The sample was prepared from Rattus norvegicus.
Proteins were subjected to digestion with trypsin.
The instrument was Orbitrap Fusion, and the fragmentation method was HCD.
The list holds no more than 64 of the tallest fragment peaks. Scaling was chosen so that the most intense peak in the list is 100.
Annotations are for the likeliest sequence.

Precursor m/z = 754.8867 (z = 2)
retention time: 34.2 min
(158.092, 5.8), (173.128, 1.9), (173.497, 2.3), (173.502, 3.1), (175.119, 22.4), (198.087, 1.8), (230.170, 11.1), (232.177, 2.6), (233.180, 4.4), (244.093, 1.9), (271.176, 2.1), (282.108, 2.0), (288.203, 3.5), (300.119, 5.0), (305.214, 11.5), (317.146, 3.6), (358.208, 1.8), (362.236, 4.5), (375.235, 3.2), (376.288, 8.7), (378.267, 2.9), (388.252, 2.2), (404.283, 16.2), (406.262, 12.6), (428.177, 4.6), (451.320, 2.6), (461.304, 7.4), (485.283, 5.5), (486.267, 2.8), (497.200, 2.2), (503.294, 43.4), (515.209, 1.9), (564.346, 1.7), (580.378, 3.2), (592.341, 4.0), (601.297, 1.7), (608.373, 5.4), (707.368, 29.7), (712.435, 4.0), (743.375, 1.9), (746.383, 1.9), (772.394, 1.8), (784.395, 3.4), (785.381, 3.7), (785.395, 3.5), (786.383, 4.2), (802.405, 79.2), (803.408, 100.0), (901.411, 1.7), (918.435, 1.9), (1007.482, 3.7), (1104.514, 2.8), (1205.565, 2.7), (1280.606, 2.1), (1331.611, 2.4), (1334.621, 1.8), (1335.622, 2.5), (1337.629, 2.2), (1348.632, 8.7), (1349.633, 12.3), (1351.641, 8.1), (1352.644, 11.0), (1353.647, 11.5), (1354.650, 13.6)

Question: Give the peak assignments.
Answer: 175.119 (y1 +R) | 288.203 (y2 +L) | 375.235 (y3 +S) | 503.294 (y4 +Q) | 802.405 (y7 +PSD) | 406.262 (b1 +(+304.21)-T) | 592.341 (b2 +W) | 707.368 (b3 +D) | 158.092 (y1-NH3) | 271.176 (y2-NH3) | 358.208 (y3-NH3) | 485.283 (y4-H2O) | 486.267 (y4-NH3) | 601.297 (y5-NH3) | 784.395 (y7-H2O) | 785.381 (y7-NH3) | 378.267 (a1) | 564.346 (a2) | 244.093 (int DQ) | 282.108 (int DPS-H2O) | 300.119 (int DPS) | 428.177 (int PSDQ) | 515.209 (int PSDQS) | 305.214 (tag ion)

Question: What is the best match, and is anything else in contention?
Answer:
- (+304.21)-TWDPSDQSLR (prob. 99%)

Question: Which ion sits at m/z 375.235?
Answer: m/z 375.235 corresponds to y3, i.e. the last 3 residues (SLR), charge 1+.

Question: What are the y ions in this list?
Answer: y1, y2, y3, y4 and y7.